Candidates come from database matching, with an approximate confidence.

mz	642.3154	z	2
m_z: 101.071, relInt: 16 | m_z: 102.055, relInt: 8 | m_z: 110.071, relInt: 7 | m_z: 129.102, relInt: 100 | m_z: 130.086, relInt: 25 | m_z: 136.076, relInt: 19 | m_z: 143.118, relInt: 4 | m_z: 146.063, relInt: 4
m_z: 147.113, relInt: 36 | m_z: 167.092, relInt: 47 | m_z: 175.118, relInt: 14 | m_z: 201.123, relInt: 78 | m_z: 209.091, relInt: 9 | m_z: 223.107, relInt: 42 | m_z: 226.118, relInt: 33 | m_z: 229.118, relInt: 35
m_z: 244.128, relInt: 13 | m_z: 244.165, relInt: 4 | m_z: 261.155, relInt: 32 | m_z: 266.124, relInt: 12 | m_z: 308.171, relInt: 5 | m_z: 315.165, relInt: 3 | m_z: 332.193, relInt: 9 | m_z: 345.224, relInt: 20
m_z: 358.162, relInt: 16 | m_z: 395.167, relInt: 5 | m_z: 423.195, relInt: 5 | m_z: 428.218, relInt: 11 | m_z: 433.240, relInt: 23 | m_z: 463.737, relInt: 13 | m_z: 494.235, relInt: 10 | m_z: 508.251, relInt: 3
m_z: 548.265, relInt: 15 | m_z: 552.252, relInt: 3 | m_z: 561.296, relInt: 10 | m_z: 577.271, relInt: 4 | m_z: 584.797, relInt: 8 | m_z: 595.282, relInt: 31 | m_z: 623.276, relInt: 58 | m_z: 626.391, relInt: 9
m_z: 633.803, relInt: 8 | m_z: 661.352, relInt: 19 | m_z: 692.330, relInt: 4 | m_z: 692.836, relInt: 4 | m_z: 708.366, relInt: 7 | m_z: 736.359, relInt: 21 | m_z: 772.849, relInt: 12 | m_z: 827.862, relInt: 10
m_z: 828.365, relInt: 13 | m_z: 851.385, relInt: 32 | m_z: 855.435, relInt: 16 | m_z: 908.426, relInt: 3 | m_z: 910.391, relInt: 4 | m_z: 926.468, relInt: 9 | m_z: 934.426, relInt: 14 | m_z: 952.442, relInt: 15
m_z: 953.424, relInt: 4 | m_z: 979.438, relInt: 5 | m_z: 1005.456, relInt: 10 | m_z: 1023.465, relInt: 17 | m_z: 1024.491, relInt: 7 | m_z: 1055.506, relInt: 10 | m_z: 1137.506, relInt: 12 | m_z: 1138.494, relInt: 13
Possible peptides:
- DLEAH[Carbamidomethyl]IDTANK, probability 90%
PTMs: carbamidomethylation on H5; Elemental formula: C53H86N16O21; Theoretical neutral mass: 1282.6153 Da; Mass error: +0.7 ppm; Intensity explained: 70%; Cleavages seen: 10 of 10; Taxon: Mus musculus; Order not fixed by the main ion series: none
Peak labels: 102.055: immonium E, 110.071: immonium H, 129.102: y1-H2O, 130.086: y1-NH3, 147.113: y1, 201.123: a2, 229.118: b2, 244.128: y2-NH3, 261.155: y2, 266.124: y5-NH3++, 308.171: int. H[Carbamidomethyl]I, 315.165: y3-NH3, 332.193: y3, 358.162: b3, 395.167: int. EAH[Carbamidomethyl], 423.195: int. H[Carbamidomethyl]ID, 428.218: y7++, 433.240: y4, 463.737: y8++, 494.235: int. AH[Carbamidomethyl]ID, 508.251: int. LEAH[Carbamidomethyl], 548.265: y5, 584.797: y10++, 595.282: a5, 623.276: b5, 633.803: p-NH3++, 661.352: y6, 708.366: a6, 736.359: b6, 851.385: b7, 855.435: y7, 926.468: y8, 934.426: b8-H2O, 952.442: b8, 1005.456: b9-H2O, 1023.465: b9, 1055.506: y9, 1137.506: b10

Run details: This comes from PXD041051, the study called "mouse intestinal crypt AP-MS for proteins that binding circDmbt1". Sample species: Mus musculus. Conditions of this sample: material: intestinal crypt protein extract; treatment: control RNA probe pull-down; extract: biotin RNA probe pull-down eluate. The peptides result from digestion with trypsin. Which instrument and fragmentation? Q Exactive and HCD.